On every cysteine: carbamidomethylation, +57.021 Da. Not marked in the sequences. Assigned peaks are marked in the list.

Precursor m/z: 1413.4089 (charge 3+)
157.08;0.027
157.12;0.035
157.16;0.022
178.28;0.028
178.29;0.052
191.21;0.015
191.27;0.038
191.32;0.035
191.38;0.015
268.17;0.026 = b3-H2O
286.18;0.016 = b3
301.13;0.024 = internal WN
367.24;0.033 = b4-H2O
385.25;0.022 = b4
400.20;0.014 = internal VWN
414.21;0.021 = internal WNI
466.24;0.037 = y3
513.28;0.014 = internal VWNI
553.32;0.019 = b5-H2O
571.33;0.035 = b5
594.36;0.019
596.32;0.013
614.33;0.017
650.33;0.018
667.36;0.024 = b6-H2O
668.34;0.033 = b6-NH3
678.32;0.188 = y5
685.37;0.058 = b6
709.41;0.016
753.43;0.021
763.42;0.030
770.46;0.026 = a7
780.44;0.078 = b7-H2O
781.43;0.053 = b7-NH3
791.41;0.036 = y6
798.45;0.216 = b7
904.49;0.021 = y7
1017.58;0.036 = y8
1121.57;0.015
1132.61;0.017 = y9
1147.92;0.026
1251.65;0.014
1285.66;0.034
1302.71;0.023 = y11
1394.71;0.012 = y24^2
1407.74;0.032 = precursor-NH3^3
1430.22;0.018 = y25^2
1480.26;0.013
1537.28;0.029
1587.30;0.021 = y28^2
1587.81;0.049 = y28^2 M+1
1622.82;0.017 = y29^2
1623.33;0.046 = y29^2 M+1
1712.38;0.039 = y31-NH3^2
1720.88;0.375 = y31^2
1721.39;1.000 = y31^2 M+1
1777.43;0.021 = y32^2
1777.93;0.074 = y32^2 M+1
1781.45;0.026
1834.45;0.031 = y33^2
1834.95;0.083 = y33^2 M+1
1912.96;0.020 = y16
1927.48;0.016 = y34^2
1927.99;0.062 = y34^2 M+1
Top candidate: LATVWNIPVATNVATADFIIQSPHFNDAVDILIPDYQR
Confidence: 0.90
Elemental formula: C195H297N49O57
Mass error: +4.7 ppm
Matched intensity: 84%
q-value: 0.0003
Taxon: Escherichia coli

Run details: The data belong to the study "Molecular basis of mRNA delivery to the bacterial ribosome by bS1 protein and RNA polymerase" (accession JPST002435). The sample was obtained from Escherichia coli. Sample details: fraction: peptide SEC fraction 5. Cleavage enzyme: trypsin. MS instrument: Orbitrap Fusion Lumos | fragmentation: HCD.